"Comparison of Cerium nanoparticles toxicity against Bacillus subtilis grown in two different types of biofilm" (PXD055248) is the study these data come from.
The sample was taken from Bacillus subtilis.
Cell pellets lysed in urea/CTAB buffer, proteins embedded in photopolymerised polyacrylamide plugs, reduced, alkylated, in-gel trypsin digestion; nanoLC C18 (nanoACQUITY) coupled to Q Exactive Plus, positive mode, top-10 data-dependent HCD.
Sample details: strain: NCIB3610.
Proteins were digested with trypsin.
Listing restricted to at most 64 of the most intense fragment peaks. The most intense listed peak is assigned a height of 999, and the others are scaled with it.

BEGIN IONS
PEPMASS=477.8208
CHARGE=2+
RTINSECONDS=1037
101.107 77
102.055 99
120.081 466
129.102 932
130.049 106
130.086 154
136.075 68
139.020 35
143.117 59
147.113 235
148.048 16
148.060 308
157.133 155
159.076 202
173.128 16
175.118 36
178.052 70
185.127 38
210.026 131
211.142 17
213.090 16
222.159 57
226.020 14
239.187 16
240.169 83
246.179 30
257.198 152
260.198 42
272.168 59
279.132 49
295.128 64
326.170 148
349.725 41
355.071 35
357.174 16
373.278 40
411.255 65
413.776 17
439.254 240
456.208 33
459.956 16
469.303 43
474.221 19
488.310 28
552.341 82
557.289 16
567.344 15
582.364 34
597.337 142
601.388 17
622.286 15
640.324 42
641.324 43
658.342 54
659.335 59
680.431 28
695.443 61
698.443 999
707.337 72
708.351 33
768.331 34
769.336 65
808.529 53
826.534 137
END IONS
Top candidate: KKPLDIIK (0.99)
Modified residues: none; Error: -0.3 ppm; Explained intensity: 56%; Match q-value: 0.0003; From protein: Carboxypeptidase 1 (ypwA, P50848); Residues: 468-475; Observed mass: 953.627 Da
Peak labels: 147.11 y1 | 260.20 y2 | 373.28 y3 | 488.31 y4 | 601.39 y5 | 698.44 y6 | 349.73 y6^2+ | 826.53 y7 | 413.78 y7^2+ | 257.20 b2 | 582.36 b5 | 695.44 b6 | 808.53 b7 | 129.10 y1-H2O | 130.09 y1-NH3 | 680.43 y6-H2O | 239.19 b2-H2O | 240.17 b2-NH3 | 101.11 a1 | 469.30 precursor-NH3^2+ | 326.17 int. PLD | 439.25 int. PLDI | 552.34 int. PLDII